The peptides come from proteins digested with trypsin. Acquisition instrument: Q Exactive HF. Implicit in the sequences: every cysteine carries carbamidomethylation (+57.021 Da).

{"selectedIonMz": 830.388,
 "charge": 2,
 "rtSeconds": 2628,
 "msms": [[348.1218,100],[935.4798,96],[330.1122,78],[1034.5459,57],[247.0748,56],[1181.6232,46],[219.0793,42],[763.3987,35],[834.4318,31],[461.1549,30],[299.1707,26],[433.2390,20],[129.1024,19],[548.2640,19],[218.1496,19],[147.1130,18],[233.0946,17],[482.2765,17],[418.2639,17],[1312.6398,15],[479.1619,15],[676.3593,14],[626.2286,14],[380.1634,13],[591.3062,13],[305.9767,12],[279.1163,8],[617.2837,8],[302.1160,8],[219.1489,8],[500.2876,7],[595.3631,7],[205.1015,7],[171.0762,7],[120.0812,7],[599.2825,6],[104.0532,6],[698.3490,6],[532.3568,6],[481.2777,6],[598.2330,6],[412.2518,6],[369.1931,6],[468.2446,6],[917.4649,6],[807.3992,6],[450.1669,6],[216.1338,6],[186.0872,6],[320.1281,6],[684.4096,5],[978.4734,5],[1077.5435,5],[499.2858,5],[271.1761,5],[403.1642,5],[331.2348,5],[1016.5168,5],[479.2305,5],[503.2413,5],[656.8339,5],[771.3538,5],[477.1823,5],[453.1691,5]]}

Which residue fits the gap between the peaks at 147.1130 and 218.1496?
gap=71.0366; residue=alanine (A); residue mass=71.0371

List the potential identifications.
DMTMFVTASKDNTAK (99%)

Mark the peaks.
| m/z | ion |
|---|---|
| 104.0532 | immonium M |
| 120.0812 | immonium F |
| 129.1024 | y1-H2O |
| 147.1130 | y1 |
| 205.1015 | int. MT-CO |
| 216.1338 | int. SK |
| 218.1496 | y2 |
| 219.0793 | a2 |
| 233.0946 | int. MT |
| 247.0748 | b2 |
| 279.1163 | int. MF |
| 320.1281 | a3 |
| 330.1122 | b3-H2O |
| 348.1218 | b3 |
| 380.1634 | int. TMF |
| 433.2390 | y4 |
| 461.1549 | b4-H2O |
| 468.2446 | y9²⁺ |
| 479.1619 | b4 |
| 479.2305 | int. TMFV |
| 548.2640 | y5 |
| 591.3062 | y11²⁺ |
| 598.2330 | a5 |
| 626.2286 | b5 |
| 656.8339 | y12²⁺ |
| 676.3593 | y6 |
| 698.3490 | y13-H2O²⁺ |
| 763.3987 | y7 |
| 834.4318 | y8 |
| 917.4649 | y9-H2O |
| 935.4798 | y9 |
| 1034.5459 | y10 |
| 1181.6232 | y11 |
| 1312.6398 | y12 |

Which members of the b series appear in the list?
b2, b3, b4 and b5.

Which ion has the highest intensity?
m/z 348.1218 is assigned as b3, that is, the first 3 residues (DMT), charge 1+.